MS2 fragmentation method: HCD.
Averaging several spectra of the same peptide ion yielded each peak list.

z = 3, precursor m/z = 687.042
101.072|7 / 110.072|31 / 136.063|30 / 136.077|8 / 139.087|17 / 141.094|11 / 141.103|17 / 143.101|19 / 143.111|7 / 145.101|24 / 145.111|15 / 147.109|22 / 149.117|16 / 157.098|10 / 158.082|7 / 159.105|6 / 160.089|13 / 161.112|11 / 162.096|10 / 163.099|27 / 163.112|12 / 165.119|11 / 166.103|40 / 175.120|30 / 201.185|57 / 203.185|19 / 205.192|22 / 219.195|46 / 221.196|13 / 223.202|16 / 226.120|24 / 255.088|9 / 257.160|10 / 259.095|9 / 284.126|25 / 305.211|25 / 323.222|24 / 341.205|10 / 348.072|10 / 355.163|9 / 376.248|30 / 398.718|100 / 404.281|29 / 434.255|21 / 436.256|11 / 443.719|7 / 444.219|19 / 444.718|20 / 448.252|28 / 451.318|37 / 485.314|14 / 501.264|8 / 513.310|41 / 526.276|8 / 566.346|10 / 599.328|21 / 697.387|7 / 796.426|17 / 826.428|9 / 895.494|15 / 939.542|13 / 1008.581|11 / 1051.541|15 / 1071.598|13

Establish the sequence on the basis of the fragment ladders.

Taking the precursor at m/z 687.042 with its charge of 3+, we get a neutral mass of 2058.104 Da.

y-ion ladder, read starting at the C-terminus, from H2O plus a proton (19.018):
y1 451.318: +432.300 = K(+304.21)
y2 566.346: +115.028 = D
y3 697.387: +131.041 = M
y4 826.428: +129.041 = E
y6 1051.541: +225.113 = a gap, perhaps P + Q
Interval from the last y ion to the full peptide (MH+): 1007.57 = an open gap

b ions read from the N-terminal end; the starting point is a proton (1.007):
b1 376.248: +375.241 = A with the terminal +304.21
b2 513.310: +137.062 = H
b? 796.426: +283.116 = a gap, perhaps P + W
b? 895.494: +99.068 = V
b? 1008.581: +113.087 = L/I

Together the steps give (+304.21)-AH[283.116]VL[225.113]EMDK(+304.21), with each open stretch written as its mass. Each L may be isoleucine.

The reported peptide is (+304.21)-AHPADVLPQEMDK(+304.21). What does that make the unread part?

283.116 Da is PAD, whose residues add up to 283.117.
225.113 Da is PQ, whose residues add up to 225.111.
The peptide's calculated mass is 2058.103 Da.

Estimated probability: 99%
Peak labels:
y1: 451.318
y2: 566.346
y3: 697.387
y4: 826.428
y6: 1051.541
y6++: 526.276
b1: 376.248
b2: 513.310
b2++: 257.160
b4++: 341.205
b5: 796.426
b5++: 398.718
b6: 895.494
b6++: 448.252
b7: 1008.581
a2: 485.314
int. PAD: 284.126
int. PQE: 355.163
Imm-Q: 101.072
Imm-H: 110.072
whole tag: 305.211